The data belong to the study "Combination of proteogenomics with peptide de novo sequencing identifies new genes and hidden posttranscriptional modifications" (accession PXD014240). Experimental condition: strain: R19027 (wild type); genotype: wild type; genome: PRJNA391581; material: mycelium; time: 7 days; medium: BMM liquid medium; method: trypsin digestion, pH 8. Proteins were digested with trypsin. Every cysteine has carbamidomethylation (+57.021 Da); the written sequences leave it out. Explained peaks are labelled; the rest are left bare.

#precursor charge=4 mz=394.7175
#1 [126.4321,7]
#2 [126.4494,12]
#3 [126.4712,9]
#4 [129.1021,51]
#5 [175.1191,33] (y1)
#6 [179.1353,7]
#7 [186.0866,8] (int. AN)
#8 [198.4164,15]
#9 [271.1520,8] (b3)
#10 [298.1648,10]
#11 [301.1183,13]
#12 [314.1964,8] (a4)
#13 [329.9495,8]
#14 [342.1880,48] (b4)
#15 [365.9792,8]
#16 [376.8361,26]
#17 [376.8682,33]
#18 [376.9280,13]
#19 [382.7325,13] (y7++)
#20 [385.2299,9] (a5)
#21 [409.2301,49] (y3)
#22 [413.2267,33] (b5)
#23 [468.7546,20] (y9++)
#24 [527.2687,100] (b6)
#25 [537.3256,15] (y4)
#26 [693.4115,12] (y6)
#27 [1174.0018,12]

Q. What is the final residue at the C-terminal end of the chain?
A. Arginine, R.

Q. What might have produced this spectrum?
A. RGGAANIGDAGVKPHR, 0.99

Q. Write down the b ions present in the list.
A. b3, b4, b5 and b6.